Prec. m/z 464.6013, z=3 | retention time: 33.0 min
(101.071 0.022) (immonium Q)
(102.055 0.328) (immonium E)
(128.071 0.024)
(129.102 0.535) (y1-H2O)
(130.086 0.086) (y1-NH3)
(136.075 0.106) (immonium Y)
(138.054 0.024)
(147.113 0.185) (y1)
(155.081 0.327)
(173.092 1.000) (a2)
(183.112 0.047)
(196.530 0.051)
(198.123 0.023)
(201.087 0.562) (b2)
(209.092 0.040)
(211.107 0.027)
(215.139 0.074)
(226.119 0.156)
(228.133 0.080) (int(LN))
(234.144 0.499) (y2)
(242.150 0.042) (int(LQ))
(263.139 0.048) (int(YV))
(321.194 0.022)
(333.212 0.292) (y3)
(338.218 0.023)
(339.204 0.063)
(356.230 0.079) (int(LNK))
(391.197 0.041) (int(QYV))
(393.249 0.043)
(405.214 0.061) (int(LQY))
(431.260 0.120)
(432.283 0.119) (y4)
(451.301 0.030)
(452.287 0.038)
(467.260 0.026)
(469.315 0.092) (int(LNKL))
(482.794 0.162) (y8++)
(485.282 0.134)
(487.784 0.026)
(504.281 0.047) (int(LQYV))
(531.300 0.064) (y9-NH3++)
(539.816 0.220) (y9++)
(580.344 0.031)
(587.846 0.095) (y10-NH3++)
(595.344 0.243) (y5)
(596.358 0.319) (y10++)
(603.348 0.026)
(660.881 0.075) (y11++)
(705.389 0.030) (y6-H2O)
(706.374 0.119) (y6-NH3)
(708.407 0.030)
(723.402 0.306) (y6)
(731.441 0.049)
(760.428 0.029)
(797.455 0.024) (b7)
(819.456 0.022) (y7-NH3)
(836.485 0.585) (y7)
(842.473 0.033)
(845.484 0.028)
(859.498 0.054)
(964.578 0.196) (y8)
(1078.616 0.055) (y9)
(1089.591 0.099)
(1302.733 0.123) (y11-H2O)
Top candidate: AELNKLQYVVSK
Confidence: confident
Calculated mass: 1390.7820 Da | Precursor mass error: +0.0 ppm | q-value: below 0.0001 | Protein match: Aldolase (SMACR_07611, A0A8S9A0F1) | Organism: Sordaria macrospora | Precursor neutral mass: 1390.782 Da

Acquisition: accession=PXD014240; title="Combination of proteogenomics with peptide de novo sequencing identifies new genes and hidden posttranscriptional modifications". The sample is from Sordaria macrospora. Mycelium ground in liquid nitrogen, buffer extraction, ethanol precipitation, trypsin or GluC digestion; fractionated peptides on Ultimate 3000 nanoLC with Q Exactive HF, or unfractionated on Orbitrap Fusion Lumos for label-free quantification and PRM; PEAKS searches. Conditions of this sample: strain: R19027 (wild type); genotype: wild type; genome: PRJNA391581; material: mycelium; time: 7 days; medium: BMM liquid medium; method: trypsin digestion, pH 8. Digest: trypsin.